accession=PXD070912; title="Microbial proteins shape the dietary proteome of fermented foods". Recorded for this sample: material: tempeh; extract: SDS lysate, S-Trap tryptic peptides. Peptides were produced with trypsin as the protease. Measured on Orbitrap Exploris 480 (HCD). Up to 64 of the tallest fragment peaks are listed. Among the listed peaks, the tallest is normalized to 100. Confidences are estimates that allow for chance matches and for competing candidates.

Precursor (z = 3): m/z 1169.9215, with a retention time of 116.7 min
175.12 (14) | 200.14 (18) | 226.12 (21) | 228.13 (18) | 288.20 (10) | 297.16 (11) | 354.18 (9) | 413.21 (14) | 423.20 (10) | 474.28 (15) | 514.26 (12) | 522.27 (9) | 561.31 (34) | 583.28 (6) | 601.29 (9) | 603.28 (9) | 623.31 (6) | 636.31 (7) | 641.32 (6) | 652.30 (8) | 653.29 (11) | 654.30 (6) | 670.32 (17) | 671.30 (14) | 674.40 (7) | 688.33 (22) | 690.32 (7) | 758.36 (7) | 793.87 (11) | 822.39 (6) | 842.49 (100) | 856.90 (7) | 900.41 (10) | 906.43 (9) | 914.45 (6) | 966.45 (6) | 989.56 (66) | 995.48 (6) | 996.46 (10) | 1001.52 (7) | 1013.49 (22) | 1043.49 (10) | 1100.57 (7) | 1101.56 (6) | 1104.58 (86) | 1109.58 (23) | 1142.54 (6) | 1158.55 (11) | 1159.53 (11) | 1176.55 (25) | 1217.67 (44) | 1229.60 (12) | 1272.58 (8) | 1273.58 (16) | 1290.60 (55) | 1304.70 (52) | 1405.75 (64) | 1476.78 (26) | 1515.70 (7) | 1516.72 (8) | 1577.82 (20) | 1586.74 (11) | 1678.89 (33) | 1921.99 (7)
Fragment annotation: {"175.12": "y1+ +R", "288.20": "y2+ +L", "474.28": "y3+ +W", "561.31": "y4+ +S", "674.40": "y5+ +L", "842.49": "y7+ +PA", "989.56": "y8+ +F", "1104.58": "y9+ +D", "1217.67": "y10+ +L", "1304.70": "y11+ +S", "1405.75": "y12+ +T", "1476.78": "y13+ +A", "1577.82": "y14+ +T", "1678.89": "y15+ +T", "1921.99": "y18+ +GSV", "1109.58": "y21++ +PQA", "228.13": "b2+ +NI", "413.21": "b4+ +GQ", "514.26": "b5+ +T", "601.29": "b6+ +S", "688.33": "b7+ +S", "900.41": "b9+ +PD", "1013.49": "b10+ +I", "1176.55": "b11+ +Y", "1290.60": "b12+ +N", "1515.70": "b14+ +PQ", "1586.74": "b15+ +A", "1100.57": "y21-H2O++", "583.28": "b6-H2O+", "670.32": "b7-H2O+", "671.30": "b7-NH3+", "995.48": "b10-H2O+", "996.46": "b10-NH3+", "1158.55": "b11-H2O+", "1159.53": "b11-NH3+", "1272.58": "b12-H2O+", "1273.58": "b12-NH3+", "200.14": "a2+", "226.12": "internal PQ", "297.16": "internal PQA", "354.18": "internal PQAG", "603.28": "internal PDIYN"}
Proposed peptides:
1) NIGQTSSPDIYNPQAGSVTTATSLDFPALSWLR	99%
PTMs: none; Molecular formula: C155H239N41O52; Theoretical neutral mass: 3506.7318 Da; Error: +3.1 ppm; Intensity explained: 85%; Bonds covered: 25 of 32; Neutral mass: 3506.743 Da; Residues the ladder does not order: N1-I2, G3-Q4, P8-D9, P13-Q14, G16-V18, P27-A28